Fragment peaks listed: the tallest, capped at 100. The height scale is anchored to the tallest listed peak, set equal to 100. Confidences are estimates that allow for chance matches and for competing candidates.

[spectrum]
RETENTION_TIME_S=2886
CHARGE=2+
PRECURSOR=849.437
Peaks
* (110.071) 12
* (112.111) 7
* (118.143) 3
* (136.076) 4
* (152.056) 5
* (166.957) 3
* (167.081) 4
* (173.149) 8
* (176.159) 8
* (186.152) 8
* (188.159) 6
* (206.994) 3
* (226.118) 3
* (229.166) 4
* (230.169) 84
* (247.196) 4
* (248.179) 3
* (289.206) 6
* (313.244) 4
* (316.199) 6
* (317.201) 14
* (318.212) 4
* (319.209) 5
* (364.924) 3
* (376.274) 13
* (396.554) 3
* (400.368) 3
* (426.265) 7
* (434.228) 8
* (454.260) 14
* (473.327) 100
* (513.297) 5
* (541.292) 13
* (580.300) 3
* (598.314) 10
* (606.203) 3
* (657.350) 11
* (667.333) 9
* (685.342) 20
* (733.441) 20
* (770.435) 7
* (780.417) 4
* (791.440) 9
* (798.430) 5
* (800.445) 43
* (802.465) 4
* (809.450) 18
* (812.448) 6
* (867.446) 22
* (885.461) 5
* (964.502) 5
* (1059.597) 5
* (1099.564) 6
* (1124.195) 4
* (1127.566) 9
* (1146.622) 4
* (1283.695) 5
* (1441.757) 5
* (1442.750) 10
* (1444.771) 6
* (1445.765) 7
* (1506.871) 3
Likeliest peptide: [TMT6plex]-SHSGSIS[Phospho]PYPK[TMT6plex]
Confidence in the match: very high
Modified residues: a TMT 6/10/11-plex tag on the N-terminus, phosphorylation on S7 and a TMT 6/10/11-plex tag on K11 | Explained intensity: 72% | From protein: Serine/arginine repetitive matrix protein 2 (SRRM2, Q9UQ35) | Position in protein: 988-998 | Protein's organism: Homo sapiens | Measured neutral mass: 1696.859 Da | Residues whose order the peaks leave open: P8-Y9
Fragment assignments: 376.274 = y1+ +K[TMT6plex] | 473.327 = y2+ +P | 733.441 = y4+ +PY | 317.201 = b1+ +[TMT6plex]-S | 454.260 = b2+ +H | 541.292 = b3+ +S | 598.314 = b4+ +G | 685.342 = b5+ +S | 798.430 = b6+ +I | 802.465 = y5-H3PO4+ | 1059.597 = y8-H3PO4+ | 1146.622 = y9-H3PO4+ | 1283.695 = y10-H3PO4+ | 580.300 = b4-H2O+ | 667.333 = b5-H2O+ | 780.417 = b6-H2O+ | 867.446 = b7-H3PO4+ | 434.228 = b7-H3PO4++ | 964.502 = b8-H3PO4+ | 1127.566 = b9-H3PO4+ | 289.206 = a1+ | 426.265 = a2+ | 513.297 = a3+ | 657.350 = a5+ | 770.435 = a6+ | 800.445 = prec-H3PO4++ | 110.071 = immonium H | 136.076 = immonium Y | 230.169 = tag ion

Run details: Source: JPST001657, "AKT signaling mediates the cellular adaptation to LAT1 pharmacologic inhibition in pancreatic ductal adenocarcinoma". Source organism: Homo sapiens. Peptides were produced with trypsin as the protease. The instrument in this experiment was Q Exactive.